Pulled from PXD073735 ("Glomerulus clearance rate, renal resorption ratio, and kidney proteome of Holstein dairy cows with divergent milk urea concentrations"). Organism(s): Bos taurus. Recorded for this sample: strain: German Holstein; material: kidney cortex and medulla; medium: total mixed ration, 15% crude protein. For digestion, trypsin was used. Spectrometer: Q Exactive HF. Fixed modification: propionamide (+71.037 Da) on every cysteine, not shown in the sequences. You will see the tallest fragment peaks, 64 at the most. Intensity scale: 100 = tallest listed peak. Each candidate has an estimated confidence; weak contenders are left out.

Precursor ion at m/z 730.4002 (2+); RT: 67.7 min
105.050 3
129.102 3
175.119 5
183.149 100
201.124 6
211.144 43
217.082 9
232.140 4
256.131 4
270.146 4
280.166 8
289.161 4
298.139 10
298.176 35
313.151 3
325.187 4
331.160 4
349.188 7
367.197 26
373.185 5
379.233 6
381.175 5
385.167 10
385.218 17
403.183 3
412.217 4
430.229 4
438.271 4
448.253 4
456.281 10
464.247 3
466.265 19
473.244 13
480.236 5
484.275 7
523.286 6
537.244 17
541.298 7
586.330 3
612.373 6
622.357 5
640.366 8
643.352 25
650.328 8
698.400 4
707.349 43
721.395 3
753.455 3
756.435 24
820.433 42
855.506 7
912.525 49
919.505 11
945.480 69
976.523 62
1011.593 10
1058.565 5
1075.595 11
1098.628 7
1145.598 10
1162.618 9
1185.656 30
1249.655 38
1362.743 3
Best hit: PISSVGVLGLGTM(ox)GR
How sure: 99%
PTMs: oxidation on M13
Theoretical neutral mass: 1458.7864 Da
Precursor mass error: -0.4 ppm
Matched intensity: 80%
Backbone bonds with an ion: 12 of 14
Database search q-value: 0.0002
From protein: Peroxisomal bifunctional enzyme (EHHADH, A0AAA9SND8)
Location: 296-310
Observed mass: 1458.786 Da
Stretches of unproven order: G11-M13
Matched peaks: 175.119 y1; 232.140 y2; 537.244 y5; 650.328 y6; 707.349 y7; 820.433 y8; 919.505 y9; 976.523 y10; 1075.595 y11; 1162.618 y12; 1249.655 y13; 1362.743 y14; 211.144 b2; 298.176 b3; 484.275 b5; 541.298 b6; 640.366 b7; 753.455 b8; 473.244 y5-CH4SO; 586.330 y6-CH4SO; 643.352 y7-CH4SO; 756.435 y8-CH4SO; 855.506 y9-CH4SO; 912.525 y10-CH4SO; 1011.593 y11-CH4SO; 1058.565 y11-NH3; 1098.628 y12-CH4SO; 1145.598 y12-NH3; 1185.656 y13-CH4SO; 280.166 b3-H2O; 367.197 b4-H2O; 466.265 b5-H2O; 523.286 b6-H2O; 622.357 b7-H2O; 183.149 a2; 456.281 a5; 612.373 a7; 698.400 p-CH4SO(2+); 721.395 p-H2O(2+); 201.124 int(IS); 331.160 int(SSVG)